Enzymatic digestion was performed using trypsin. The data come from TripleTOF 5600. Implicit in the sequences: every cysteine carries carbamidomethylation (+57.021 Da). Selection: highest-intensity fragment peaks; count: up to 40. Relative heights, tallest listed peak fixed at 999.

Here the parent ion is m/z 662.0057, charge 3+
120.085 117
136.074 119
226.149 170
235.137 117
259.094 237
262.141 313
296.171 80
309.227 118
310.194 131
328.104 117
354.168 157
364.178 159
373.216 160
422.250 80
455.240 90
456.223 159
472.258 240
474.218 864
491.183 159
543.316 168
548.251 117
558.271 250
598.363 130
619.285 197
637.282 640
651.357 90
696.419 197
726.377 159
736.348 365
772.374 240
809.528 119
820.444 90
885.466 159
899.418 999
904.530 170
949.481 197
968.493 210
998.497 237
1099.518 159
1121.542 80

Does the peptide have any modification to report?
No, there is none to report.

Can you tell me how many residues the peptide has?
The peptide is 17 residues long.

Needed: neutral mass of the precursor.
1982.995 Da. Working: subtract the proton mass 1.00728 from the m/z, then multiply by 3.

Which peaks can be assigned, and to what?
136.074 imm. Y, 259.094 b2, 262.141 y2, 354.168 b3-H2O, 474.218 y4, 637.282 y5, 736.348 y6, 772.374 b7, 885.466 b8, 899.418 y7, 968.493 b9-H2O, 998.497 y8, 1099.518 y9

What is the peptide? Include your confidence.
EEIFGPVLTVYVYPDDK
ID confidence: 99%

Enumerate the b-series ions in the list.
b2, b7 and b8.